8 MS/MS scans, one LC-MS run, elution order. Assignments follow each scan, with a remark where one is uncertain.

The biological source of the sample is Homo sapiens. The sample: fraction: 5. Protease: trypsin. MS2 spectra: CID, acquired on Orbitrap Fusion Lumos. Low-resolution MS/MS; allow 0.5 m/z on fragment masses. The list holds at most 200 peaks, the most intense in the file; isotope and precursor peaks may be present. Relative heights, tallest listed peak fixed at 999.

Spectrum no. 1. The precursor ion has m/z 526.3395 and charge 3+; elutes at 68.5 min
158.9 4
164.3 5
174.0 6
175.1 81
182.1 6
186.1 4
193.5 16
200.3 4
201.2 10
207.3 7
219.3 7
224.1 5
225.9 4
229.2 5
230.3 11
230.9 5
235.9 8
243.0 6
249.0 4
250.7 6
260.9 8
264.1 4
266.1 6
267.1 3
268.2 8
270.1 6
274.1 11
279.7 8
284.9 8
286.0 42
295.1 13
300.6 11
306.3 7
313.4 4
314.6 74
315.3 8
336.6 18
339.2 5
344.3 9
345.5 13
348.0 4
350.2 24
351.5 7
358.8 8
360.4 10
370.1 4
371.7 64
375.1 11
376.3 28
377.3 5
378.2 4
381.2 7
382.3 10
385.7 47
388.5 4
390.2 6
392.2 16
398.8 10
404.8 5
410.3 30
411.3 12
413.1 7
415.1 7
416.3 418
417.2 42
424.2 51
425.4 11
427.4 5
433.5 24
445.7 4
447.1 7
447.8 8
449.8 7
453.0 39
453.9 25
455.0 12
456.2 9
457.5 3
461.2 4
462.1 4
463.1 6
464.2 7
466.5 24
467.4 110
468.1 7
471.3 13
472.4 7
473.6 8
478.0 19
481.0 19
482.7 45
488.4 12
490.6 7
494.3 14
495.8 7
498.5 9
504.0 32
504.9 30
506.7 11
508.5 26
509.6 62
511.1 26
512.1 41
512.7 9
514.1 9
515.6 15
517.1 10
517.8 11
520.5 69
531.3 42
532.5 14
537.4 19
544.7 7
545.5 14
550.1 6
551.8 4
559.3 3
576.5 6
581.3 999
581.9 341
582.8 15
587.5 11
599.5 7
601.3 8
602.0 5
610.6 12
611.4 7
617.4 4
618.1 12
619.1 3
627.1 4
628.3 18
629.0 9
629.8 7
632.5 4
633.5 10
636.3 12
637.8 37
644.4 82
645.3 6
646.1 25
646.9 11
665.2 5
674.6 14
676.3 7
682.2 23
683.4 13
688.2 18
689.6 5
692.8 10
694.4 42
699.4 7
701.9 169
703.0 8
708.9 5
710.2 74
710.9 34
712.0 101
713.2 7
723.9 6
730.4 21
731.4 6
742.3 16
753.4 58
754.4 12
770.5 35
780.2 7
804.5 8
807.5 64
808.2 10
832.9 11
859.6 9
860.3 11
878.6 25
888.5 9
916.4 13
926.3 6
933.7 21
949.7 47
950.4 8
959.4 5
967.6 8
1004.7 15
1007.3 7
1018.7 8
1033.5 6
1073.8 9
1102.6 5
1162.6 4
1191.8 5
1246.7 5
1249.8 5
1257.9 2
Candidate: not identified

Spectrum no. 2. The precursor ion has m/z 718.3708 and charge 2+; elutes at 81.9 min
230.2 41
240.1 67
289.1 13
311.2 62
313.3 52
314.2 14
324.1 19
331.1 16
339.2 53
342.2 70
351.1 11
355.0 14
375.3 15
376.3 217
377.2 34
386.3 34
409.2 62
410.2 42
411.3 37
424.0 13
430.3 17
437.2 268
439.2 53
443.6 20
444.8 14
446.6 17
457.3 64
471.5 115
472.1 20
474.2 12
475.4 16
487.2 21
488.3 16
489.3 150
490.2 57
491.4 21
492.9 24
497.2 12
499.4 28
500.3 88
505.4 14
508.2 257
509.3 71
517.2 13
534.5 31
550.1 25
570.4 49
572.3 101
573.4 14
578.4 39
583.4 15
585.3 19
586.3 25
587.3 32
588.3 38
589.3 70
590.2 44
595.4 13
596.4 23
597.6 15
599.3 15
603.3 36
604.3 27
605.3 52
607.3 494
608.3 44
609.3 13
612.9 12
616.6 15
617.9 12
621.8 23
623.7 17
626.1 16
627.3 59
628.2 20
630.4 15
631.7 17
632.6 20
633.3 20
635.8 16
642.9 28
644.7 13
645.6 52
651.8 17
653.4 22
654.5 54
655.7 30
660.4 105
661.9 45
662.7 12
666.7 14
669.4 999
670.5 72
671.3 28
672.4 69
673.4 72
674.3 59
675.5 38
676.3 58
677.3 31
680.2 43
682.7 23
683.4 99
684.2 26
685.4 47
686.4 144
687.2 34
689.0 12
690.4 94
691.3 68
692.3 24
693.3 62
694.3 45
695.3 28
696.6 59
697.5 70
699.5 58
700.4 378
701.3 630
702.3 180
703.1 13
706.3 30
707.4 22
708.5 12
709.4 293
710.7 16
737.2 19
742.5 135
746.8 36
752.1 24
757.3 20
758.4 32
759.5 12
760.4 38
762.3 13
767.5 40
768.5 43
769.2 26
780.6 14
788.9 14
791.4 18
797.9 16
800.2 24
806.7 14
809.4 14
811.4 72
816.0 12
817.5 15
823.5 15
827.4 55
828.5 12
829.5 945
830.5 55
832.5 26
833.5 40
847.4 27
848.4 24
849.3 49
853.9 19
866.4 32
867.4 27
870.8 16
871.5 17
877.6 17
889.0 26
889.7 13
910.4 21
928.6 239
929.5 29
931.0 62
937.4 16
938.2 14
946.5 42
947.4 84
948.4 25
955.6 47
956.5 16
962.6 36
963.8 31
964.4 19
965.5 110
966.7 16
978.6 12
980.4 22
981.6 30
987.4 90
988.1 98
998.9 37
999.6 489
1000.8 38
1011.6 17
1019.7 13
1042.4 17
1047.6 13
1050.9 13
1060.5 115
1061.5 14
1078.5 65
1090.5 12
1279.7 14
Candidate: unidentified

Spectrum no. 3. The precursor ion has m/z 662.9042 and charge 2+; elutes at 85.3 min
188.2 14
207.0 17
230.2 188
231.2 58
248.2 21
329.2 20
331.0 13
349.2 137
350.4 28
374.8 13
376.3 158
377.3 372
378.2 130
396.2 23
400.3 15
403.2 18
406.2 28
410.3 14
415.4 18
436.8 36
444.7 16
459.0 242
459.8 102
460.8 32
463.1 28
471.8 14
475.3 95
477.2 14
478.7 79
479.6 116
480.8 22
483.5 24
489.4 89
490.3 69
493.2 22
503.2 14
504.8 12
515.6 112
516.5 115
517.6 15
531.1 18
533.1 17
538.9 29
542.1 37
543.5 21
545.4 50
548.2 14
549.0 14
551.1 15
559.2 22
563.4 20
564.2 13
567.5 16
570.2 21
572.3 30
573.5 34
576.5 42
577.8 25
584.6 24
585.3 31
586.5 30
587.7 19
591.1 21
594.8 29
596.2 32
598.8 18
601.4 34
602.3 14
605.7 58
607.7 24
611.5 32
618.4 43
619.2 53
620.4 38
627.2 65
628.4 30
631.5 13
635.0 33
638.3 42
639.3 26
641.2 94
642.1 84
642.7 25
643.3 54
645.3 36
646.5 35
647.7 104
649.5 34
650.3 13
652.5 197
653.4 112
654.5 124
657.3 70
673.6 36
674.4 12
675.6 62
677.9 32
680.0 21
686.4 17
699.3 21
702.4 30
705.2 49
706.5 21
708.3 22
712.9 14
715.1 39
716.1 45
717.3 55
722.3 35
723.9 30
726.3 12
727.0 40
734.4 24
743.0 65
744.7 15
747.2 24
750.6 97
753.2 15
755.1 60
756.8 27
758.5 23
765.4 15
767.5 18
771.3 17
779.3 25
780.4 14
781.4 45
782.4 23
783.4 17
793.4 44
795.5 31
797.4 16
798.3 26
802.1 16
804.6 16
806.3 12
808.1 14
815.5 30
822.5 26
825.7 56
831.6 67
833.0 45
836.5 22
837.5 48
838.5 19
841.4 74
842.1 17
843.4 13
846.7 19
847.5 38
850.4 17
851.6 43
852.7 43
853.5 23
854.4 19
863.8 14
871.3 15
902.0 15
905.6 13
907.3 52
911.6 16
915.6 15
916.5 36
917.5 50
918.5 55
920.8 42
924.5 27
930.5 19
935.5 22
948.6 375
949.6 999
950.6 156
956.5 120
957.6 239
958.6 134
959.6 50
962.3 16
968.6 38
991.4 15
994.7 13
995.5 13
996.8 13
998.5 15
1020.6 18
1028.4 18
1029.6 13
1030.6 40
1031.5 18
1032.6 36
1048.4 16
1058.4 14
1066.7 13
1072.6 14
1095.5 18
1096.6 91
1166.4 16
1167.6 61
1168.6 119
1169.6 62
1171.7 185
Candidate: [TMT6plex]-FPAQYLK[TMT6plex]
Estimated probability: 65%
Peak assignments:
mz,ion
349.2,a1
376.3,y1
377.3,b1
378.2,b1+i
489.4,y2
545.4,b3
652.5,y3
836.5,b5
851.6,y5
948.6,y6
949.6,b6
950.6,b6+i

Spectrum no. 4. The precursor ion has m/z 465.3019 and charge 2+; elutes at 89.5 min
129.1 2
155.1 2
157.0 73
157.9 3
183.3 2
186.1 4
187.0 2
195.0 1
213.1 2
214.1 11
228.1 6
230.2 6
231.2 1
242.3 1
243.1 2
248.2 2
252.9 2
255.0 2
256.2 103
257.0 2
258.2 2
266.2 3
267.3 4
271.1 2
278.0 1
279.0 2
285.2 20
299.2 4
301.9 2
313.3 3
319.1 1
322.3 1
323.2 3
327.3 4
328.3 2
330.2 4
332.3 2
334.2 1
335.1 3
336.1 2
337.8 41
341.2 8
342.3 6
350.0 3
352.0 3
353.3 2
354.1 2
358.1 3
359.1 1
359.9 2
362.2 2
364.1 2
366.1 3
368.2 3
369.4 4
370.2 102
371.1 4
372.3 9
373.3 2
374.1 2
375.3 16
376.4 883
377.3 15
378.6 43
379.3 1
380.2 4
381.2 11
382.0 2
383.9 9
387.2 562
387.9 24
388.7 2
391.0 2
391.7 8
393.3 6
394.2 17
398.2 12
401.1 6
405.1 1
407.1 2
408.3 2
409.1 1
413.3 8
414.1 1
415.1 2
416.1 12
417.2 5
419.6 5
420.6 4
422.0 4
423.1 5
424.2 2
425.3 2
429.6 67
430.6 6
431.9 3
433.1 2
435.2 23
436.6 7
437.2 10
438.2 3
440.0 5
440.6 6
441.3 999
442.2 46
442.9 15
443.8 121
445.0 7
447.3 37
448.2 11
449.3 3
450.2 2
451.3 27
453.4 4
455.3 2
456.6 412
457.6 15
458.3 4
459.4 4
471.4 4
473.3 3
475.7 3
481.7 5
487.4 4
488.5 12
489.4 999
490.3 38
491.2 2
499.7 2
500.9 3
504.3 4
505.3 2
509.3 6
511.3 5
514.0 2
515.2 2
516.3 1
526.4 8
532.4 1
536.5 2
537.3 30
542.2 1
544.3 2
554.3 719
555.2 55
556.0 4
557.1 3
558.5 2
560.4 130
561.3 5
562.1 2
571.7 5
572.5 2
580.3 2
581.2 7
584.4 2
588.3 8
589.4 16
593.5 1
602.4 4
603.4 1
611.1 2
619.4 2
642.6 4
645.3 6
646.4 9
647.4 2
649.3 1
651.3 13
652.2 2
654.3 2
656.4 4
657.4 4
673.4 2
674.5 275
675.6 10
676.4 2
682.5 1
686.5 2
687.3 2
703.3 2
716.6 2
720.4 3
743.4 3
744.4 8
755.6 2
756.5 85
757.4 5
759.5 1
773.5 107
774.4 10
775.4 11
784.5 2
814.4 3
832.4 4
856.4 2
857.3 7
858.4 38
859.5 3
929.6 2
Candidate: not identified

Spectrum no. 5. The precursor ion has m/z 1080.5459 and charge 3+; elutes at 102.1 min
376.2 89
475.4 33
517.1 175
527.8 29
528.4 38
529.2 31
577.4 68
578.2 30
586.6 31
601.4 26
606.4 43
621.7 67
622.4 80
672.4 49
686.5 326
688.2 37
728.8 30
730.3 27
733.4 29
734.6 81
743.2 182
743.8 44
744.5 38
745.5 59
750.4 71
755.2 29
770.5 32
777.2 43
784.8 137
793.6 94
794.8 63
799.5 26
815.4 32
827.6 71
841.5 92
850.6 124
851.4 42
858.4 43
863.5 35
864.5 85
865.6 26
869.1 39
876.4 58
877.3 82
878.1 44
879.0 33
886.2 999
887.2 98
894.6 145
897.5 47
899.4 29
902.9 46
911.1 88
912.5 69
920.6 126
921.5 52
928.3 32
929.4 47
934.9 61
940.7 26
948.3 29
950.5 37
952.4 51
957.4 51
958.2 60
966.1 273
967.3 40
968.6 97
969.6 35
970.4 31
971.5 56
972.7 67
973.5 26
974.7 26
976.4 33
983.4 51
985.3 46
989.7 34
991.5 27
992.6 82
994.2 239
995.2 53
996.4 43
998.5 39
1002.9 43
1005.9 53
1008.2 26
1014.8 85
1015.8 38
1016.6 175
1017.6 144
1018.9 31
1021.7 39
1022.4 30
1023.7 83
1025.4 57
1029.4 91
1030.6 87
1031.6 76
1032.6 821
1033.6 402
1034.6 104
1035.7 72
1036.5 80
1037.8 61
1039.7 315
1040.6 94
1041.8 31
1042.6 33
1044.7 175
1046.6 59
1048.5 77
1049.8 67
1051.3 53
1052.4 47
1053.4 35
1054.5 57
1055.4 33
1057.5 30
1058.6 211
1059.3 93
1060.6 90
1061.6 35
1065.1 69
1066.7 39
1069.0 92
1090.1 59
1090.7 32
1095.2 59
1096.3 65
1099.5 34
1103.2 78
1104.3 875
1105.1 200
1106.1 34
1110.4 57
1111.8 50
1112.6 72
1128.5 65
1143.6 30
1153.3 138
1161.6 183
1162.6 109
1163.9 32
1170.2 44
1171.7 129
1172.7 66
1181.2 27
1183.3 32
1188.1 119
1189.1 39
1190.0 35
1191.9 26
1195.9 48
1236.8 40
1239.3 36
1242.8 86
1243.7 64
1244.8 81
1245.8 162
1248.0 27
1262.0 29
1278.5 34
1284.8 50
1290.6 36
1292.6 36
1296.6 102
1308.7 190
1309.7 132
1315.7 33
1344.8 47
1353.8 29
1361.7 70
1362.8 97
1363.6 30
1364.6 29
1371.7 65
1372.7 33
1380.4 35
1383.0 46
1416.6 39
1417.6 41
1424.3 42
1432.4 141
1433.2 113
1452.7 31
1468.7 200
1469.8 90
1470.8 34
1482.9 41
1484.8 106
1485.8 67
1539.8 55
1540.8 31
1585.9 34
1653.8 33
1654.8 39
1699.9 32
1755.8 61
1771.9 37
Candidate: no confident match

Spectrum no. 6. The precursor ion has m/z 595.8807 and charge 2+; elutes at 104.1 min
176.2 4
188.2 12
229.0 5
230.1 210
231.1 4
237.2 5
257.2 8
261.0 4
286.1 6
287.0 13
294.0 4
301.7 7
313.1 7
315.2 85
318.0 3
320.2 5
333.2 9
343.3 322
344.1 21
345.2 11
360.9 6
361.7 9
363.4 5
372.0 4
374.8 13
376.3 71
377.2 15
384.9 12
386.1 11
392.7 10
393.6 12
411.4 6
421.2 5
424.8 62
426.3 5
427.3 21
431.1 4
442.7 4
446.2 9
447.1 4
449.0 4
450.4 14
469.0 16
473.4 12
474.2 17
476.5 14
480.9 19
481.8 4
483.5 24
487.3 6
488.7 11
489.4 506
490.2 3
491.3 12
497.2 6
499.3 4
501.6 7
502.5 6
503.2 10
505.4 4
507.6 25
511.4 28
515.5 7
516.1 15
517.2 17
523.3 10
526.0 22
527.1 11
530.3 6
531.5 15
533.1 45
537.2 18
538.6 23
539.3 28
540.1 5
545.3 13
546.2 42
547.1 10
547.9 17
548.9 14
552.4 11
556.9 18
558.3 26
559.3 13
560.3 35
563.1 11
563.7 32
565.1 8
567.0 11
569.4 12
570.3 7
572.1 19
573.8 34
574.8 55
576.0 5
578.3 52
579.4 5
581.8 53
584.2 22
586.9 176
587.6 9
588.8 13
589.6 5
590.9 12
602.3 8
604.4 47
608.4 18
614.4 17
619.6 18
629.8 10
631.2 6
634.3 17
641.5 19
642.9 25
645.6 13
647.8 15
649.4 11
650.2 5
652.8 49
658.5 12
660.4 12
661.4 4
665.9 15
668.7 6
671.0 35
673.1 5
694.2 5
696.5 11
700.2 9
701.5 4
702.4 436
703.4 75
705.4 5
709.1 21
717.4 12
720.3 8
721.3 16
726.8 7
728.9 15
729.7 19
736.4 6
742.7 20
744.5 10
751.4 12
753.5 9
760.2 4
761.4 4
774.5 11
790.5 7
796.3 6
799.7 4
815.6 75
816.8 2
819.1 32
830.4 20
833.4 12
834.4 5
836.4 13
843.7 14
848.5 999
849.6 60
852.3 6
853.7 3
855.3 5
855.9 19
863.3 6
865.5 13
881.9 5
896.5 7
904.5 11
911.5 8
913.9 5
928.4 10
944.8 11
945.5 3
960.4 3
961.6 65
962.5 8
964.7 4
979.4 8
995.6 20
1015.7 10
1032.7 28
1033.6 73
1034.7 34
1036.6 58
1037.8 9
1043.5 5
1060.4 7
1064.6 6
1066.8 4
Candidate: none found

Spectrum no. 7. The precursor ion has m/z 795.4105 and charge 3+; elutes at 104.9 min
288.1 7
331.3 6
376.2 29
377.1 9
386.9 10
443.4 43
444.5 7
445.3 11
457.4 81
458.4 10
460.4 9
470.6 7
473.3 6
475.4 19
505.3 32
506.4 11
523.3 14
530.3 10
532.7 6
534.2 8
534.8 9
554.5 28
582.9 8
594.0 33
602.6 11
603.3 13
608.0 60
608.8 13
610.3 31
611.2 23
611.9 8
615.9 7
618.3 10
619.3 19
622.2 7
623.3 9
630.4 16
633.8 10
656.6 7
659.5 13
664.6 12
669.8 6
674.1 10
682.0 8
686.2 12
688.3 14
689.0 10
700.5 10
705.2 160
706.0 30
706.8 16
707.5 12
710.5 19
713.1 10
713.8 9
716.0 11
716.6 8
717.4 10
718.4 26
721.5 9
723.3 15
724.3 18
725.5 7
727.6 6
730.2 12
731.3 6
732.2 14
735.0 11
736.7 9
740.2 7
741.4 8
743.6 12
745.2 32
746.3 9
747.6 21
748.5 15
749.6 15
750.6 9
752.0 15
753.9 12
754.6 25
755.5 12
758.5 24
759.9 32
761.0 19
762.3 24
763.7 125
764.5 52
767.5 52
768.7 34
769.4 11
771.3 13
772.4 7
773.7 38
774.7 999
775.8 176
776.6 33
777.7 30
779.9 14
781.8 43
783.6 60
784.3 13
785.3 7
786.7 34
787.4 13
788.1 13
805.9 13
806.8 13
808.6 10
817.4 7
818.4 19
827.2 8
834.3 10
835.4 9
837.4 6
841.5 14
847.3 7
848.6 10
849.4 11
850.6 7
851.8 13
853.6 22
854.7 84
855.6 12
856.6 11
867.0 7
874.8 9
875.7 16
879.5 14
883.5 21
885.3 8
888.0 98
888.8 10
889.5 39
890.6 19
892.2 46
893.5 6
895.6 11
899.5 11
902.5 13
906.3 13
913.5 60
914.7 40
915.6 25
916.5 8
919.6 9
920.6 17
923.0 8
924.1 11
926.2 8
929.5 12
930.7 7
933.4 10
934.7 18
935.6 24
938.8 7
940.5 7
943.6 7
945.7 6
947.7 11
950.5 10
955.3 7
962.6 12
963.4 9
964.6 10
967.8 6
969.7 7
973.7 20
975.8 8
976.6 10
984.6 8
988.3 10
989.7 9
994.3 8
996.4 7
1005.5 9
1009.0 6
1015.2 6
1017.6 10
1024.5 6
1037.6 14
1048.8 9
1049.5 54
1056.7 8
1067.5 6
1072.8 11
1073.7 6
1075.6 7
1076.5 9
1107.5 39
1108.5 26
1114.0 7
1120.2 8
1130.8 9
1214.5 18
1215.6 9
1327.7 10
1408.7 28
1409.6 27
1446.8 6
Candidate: unidentified

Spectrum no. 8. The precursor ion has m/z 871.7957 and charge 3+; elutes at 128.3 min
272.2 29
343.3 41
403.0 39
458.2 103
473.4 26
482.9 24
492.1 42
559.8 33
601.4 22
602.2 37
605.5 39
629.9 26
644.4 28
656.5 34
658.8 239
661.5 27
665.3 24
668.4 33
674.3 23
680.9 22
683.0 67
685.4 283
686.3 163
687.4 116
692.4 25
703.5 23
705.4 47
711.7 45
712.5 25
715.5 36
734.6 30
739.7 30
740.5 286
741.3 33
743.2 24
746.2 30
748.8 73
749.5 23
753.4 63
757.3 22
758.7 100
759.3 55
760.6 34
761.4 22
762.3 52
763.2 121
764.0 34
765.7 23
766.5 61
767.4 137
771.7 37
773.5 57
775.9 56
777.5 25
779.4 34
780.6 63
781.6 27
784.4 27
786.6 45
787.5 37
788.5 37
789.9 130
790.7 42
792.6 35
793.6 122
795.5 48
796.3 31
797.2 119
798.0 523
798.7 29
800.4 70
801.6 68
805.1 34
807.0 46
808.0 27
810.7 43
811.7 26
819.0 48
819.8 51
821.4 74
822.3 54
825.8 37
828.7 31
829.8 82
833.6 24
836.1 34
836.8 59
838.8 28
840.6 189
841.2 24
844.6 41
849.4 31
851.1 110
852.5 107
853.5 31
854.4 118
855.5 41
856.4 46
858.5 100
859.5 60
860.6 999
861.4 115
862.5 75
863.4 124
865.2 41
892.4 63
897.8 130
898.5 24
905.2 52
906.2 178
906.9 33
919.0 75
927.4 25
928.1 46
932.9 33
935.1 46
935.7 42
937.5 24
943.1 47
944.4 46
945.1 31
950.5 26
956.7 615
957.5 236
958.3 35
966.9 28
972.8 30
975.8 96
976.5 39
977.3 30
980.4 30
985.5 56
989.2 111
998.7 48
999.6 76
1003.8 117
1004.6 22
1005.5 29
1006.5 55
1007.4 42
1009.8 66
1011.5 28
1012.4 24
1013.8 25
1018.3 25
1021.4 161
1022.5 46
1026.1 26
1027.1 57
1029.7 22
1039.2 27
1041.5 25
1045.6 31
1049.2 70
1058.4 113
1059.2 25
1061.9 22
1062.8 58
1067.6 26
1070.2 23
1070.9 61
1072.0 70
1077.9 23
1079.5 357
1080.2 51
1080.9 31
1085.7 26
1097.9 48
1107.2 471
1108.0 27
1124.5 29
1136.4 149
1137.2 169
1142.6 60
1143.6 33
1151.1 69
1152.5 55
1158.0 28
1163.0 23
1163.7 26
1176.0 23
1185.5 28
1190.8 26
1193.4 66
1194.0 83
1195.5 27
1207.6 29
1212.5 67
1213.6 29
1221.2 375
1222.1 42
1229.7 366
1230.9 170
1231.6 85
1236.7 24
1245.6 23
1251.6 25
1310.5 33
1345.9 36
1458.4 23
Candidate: unidentified